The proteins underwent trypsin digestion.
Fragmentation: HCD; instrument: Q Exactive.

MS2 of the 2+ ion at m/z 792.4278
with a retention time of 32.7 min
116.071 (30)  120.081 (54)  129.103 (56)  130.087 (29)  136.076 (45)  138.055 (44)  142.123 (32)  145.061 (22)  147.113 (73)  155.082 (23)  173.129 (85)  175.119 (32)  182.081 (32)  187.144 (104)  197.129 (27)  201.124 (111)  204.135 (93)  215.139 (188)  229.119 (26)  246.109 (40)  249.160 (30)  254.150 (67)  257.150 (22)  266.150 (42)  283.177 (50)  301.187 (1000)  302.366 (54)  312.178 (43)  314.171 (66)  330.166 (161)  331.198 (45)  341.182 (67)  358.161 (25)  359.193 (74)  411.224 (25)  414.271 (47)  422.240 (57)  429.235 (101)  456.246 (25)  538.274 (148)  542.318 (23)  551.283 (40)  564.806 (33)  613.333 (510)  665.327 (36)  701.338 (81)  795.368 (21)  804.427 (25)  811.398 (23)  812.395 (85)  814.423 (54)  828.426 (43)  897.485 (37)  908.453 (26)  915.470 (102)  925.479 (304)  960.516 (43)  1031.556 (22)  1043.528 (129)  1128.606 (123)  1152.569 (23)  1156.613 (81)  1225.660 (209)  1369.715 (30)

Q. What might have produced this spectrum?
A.
* ITGSPPAGVENFIPGK (99%)

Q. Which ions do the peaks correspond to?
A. 120.081 Imm-F; 129.103 y_1-H2O+; 130.087 y_1-NH3+; 145.061 int. GS; 147.113 y_1+; 155.082 int. PG; 187.144 a_2+; 197.129 b_2-H2O+; 201.124 int. VE-CO; 204.135 y_2+; 215.139 b_2+; 229.119 int. VE; 246.109 int. TGS; 254.150 b_3-H2O+; 266.150 int. PPA; 283.177 y_3-H2O+; 301.187 y_3+; 331.198 a_4+; 341.182 b_4-H2O+; 359.193 b_4+; 414.271 y_4+; 422.240 int. PPAGV; 456.246 b_5+; 551.283 int. PPAGVE; 564.806 y_11++; 613.333 y_12++; 804.427 y_7+; 960.516 y_9+; 1031.556 y_10+; 1128.606 y_11+; 1152.569 b_12-H2O+; 1225.660 y_12+; 1369.715 y_14+

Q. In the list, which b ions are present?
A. b2, b4 and b5.

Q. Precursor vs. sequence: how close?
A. Theoretical m/z = 792.4250, thus error = +3.5 ppm.

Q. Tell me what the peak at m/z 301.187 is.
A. m/z 301.187, ion y_3+, the last 3 residues (PGK), charge 1+.

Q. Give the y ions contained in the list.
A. y1, y2, y3, y4, y7, y9, y10, y11, y12 and y14.